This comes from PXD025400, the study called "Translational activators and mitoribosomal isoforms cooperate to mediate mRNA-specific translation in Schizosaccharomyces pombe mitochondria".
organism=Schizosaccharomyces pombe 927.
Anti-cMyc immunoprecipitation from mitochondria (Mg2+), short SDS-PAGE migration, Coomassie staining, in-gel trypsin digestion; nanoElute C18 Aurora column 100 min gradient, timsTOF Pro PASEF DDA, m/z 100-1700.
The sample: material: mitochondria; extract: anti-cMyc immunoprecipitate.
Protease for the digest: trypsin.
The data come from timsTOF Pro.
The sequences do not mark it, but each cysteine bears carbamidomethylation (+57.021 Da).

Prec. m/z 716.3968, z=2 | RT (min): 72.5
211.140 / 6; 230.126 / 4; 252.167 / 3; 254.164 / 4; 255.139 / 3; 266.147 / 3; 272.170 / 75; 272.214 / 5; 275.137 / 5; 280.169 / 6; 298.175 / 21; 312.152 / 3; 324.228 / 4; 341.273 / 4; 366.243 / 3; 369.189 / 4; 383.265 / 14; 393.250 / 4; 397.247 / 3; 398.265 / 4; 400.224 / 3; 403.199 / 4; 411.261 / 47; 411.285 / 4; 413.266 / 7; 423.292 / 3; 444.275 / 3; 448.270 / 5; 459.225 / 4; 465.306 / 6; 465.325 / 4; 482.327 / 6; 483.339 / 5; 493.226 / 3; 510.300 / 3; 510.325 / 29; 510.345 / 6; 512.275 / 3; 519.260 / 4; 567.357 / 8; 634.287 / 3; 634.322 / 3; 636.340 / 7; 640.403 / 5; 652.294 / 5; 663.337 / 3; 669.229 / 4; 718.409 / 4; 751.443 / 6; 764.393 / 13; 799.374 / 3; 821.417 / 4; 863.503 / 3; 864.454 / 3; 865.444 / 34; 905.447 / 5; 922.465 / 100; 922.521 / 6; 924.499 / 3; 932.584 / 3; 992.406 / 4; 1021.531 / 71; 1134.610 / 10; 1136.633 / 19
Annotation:
ion	m/z
y2	272.170
y5	663.337
y6	764.393
y7	865.444
y8	922.465
y9	1021.531
y10	1134.610
b3	298.175
b4	411.261
b5	510.325
b6	567.357
y3-H2O	369.189
y8-NH3	905.447
b3-H2O	280.169
b4-H2O	393.250
b8-H2O	751.443
a4	383.265
PIL internal	324.228
TYID internal	493.226
Candidate: SPILVGTTYIDPR (prob. 99%)
Chemical formula: C65H106N16O20 | Precursor mass error: +1.5 ppm | Cleavages seen: 7 of 12 | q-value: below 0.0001 | Protein's organism: Schizosaccharomyces pombe